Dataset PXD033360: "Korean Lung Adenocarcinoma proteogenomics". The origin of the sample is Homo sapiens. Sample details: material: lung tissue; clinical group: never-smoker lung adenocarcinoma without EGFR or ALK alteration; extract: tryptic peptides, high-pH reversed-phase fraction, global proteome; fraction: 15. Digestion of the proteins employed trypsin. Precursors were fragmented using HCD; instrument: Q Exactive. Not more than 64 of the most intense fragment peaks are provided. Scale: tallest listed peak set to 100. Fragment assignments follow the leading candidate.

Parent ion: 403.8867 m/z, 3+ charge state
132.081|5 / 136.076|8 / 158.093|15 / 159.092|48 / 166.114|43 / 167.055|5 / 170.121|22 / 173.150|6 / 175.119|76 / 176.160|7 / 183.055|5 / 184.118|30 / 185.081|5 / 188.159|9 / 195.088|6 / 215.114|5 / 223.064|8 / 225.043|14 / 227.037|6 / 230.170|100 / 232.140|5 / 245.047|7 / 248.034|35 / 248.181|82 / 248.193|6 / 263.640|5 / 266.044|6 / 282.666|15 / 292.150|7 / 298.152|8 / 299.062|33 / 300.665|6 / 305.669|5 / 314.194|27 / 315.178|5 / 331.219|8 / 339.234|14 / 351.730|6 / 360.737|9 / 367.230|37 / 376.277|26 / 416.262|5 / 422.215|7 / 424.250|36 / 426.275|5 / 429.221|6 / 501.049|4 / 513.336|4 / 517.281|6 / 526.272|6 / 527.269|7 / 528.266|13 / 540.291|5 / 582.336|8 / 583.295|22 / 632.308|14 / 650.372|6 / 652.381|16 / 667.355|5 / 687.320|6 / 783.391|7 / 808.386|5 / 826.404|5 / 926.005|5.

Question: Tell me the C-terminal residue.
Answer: Arginine (R)

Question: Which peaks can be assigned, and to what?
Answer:
158.093: y_1-NH3
159.092: imm. W
166.114: y_2^2
175.119: y_1
184.118: b_1^2
215.114: y_3-NH3^2
230.170: whole tag
263.640: y_4-NH3^2
292.150: y_5-NH3^2
300.665: y_5^2
305.669: b_3^2
314.194: y_2-NH3
331.219: y_2
339.234: a_1
367.230: b_1
422.215: y_7^2
424.250: b_2
429.221: y_3-NH3
526.272: y_4-NH3
582.336: a_3
583.295: y_5-NH3
667.355: b_4
826.404: y_7-NH3

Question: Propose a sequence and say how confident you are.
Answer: [TMT6plex]-HGWGPDRR
Posterior probability: 99%

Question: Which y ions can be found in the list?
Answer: y1, y2, y5 and y7.